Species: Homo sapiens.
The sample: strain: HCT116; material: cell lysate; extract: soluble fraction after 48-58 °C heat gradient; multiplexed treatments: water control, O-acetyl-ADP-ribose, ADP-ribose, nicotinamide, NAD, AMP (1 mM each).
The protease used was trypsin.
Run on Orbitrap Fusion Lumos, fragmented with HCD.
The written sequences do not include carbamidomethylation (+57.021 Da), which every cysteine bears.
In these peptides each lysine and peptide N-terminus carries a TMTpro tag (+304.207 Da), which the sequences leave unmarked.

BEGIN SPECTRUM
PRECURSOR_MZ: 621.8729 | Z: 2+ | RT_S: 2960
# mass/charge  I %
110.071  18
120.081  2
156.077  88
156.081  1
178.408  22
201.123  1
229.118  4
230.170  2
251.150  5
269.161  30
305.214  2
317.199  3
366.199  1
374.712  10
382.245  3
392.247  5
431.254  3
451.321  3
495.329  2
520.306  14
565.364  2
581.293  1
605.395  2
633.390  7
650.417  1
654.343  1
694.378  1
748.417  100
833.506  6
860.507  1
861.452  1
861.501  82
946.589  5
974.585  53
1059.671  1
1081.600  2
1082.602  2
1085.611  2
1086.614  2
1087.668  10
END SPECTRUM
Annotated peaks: 156.077 = y1 +H; 269.161 = y2 +I; 382.245 = y3 +I; 495.329 = y4 +I; 392.247 = b1 +S; 520.306 = b2 +Q; 633.390 = b3 +L; 748.417 = b4 +D; 861.501 = b5 +I; 974.585 = b6 +I; 1087.668 = b7 +I; 251.150 = y2-18; 605.395 = a3; 833.506 = a5; 946.589 = a6; 1059.671 = a7; 201.123 = int(LD-28); 229.118 = int(LD); 110.071 = immonium H; 305.214 = intact tag
Sequence: SQLDIIIH
Certainty: confident
PTMs: only the fixed ones
Molecular formula: C50[13C]7H96N12[15N]2O16
Precursor error: +0.7 ppm
Backbone bonds with an ion: 7 of 7
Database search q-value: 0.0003
Protein match: X-ray repair cross-complementing protein 5 (XRCC5, P13010)
Residues: 145-152
Precursor neutral mass: 1241.731 Da
Cleavage: one end was not made by the enzyme
Residues the ladder does not order: none